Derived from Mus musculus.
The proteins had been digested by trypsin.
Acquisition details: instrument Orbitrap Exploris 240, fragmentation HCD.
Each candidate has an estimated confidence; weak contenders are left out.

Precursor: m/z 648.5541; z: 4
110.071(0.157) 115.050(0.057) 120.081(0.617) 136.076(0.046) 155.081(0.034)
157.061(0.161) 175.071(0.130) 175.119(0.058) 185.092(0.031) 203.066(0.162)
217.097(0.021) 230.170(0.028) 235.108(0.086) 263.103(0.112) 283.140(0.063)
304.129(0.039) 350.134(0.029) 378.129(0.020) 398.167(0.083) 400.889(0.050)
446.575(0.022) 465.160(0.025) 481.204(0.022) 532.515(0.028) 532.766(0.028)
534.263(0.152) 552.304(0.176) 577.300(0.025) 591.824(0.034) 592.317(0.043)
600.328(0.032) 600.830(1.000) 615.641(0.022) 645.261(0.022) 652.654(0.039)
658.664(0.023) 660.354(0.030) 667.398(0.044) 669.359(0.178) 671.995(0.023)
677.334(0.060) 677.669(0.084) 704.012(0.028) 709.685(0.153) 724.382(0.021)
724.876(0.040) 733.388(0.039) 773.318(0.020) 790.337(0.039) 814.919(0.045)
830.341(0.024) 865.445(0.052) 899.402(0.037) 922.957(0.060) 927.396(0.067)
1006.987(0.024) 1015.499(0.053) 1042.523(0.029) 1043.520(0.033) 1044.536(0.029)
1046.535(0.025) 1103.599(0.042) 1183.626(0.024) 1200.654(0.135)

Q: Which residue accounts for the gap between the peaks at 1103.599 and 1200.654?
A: The spacing comes out at 97.055. That corresponds to proline (P), residue mass 97.053.

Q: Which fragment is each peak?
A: y1 at 175.12 | y5 at 534.26 | y8 at 1103.60 | y8^2 at 552.30 | y9 at 1200.65 | y9^2 at 600.83 | y9^3 at 400.89 | y10^2 at 669.36 | y10^3 at 446.58 | y11^2 at 733.39 | y12^2 at 814.92 | y13^2 at 865.45 | y13^3 at 577.30 | y14^2 at 922.96 | y14^3 at 615.64 | y16^2 at 1015.50 | y16^3 at 677.33 | y17^3 at 709.69 | b2 at 203.07 | b3 at 350.13 | b4 at 465.16 | y9-NH3 at 1183.63 | y9-H2O^2 at 591.82 | y9-NH3^2 at 592.32 | y10-H2O^2 at 660.35 | y11-H2O^2 at 724.38 | y11-NH3^2 at 724.88 | y16-NH3^2 at 1006.99 | a2 at 175.07 | internal PG at 155.08 | internal DF-CO at 235.11 | internal DF at 263.10 | internal PGQ at 283.14 | internal DFD at 378.13 | internal DPGQ at 398.17 | internal PPK[TMT6plex]D at 667.40 | imm(H) at 110.07 | imm(F) at 120.08 | imm(Y) at 136.08 | cleaved tag at 230.17 | y16^3+i at 677.67

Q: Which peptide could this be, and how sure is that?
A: SDFDPGQDTYQHPPK[TMT6plex]DSSGQR
Certainty: 0.99
Runners-up: none close

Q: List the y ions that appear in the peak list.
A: y1, y5, y8, y9, y10, y11, y12, y13, y14, y16 and y17.

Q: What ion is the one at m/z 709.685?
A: The peak at m/z 709.685 comes from y17^3, that is, the last 17 residues (PGQDTYQHPPKDSSGQR), charge 3+.

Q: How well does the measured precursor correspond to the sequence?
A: The deviation from the calculated m/z of 648.5545 is -0.5 ppm.

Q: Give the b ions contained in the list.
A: b2, b3 and b4.